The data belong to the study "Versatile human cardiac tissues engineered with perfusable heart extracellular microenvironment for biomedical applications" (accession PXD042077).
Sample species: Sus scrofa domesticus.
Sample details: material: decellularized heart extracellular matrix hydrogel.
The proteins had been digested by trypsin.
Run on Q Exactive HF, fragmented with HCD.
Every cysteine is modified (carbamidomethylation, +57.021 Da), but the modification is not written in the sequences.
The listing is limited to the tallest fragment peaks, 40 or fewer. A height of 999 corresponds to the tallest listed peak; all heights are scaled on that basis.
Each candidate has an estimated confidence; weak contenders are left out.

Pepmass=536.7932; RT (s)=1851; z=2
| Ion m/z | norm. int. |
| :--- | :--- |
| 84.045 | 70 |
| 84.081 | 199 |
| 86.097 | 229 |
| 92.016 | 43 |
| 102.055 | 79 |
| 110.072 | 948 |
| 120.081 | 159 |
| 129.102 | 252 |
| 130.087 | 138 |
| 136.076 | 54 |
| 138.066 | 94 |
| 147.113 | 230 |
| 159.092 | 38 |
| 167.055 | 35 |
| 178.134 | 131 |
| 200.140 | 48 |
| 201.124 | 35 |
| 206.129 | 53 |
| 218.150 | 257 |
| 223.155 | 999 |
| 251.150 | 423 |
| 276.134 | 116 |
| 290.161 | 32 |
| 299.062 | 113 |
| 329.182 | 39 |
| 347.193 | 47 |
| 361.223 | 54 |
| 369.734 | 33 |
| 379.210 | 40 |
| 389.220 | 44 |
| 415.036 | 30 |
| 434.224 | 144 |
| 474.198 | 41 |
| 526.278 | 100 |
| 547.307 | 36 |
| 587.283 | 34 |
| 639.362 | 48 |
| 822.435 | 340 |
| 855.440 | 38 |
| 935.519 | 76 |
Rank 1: HIGAFISEAK (99%)
PTMs: none; Elemental formula: C49H77N13O14; Calculated monoisotopic mass: 1071.5713 Da; Intensity explained: 87%; Precursor neutral mass: 1071.572 Da; Order taken from the database: G3-A4
Labelled peaks:
84.05  immonium E-H2O
84.08  immonium K-NH3
86.10  immonium L/I
102.06  immonium E
110.07  immonium H
120.08  immonium F
129.10  y1-H2O
130.09  y1-NH3
147.11  y1
200.14  y2-H2O
201.12  y2-NH3
218.15  y2
223.16  a2
251.15  b2
276.13  GAF internal
290.16  b3-H2O
329.18  y3-H2O
347.19  y3
379.21  b4
389.22  IGAF internal
434.22  y4
526.28  b5
547.31  y5
639.36  b6
822.44  y8
855.44  b8
935.52  y9